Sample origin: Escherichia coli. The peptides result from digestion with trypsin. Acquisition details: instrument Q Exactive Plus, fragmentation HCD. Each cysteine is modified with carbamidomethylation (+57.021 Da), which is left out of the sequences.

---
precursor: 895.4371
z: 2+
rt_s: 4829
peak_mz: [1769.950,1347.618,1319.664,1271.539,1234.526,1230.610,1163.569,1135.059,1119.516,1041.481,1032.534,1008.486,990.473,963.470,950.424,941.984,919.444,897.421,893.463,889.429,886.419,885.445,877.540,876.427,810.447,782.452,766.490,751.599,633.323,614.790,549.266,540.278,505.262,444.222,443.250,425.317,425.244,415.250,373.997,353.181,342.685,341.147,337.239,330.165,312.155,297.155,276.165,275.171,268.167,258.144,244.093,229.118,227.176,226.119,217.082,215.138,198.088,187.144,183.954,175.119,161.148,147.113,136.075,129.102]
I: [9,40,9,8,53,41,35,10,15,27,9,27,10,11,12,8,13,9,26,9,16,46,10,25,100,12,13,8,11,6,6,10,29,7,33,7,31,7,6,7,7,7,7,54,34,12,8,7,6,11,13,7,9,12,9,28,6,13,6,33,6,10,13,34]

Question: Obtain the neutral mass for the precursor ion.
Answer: M = (m/z − 1.00728) × 2 = 1788.860 Da.

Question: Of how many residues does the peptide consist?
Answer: Residue count: 15.

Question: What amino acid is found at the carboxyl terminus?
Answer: It is lysine (K).

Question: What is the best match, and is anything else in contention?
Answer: {"LDTLLDENGWQTEQK": "99%"}

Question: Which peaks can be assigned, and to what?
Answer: [(330.165, "b3"), (1234.526, "y10"), (1347.618, "y11"), (129.102, "y1-18"), (312.155, "b3-18"), (443.250, "b4"), (425.244, "b4-18"), (505.262, "y4"), (876.427, "y7"), (886.419, "prec-18^2+"), (1119.516, "y9"), (633.323, "y5"), (258.144, "y2-17"), (990.473, "y8"), (147.113, "y1"), (897.421, "b8-17"), (275.171, "y2"), (229.118, "b2")]

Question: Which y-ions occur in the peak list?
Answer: y1, y2, y4, y5, y7, y8, y9, y10 and y11.

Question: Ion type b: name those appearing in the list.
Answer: b2, b3 and b4.